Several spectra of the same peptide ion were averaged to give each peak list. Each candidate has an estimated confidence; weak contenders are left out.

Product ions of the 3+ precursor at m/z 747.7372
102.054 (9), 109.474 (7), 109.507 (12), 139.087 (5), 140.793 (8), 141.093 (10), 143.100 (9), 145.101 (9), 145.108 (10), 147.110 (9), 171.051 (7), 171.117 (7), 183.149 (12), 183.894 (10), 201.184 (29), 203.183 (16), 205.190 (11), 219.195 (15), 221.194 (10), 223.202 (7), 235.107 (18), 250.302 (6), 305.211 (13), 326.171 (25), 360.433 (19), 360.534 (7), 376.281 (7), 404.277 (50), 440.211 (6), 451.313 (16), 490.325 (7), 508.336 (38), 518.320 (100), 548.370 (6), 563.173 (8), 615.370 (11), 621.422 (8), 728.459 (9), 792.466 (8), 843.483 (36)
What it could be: {"[+304.2054]-VNPIDFENSEGNLGK[+304.2054]": "99%"}
PTMs: an iTRAQ 8-plex tag on the N-terminus and an iTRAQ 8-plex tag on K15
Chemical formula: C84[13C]14H157N25[15N]2O32
Calculated mass: 2240.1898 Da
Explained intensity: 56%
Assignments: 451.31 y1+ | 508.34 y2+ | 621.42 y3+ | 792.47 y5+ | 404.28 b1+ | 518.32 b2+ | 615.37 b3+ | 728.46 b4+ | 843.48 b5+ | 376.28 a1+ | 490.33 a2+ | 326.17 internal PID | 440.21 internal NPID | 102.05 imm E | 305.21 whole tag

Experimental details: The specimen is from Arabidopsis thaliana. These are HCD spectra.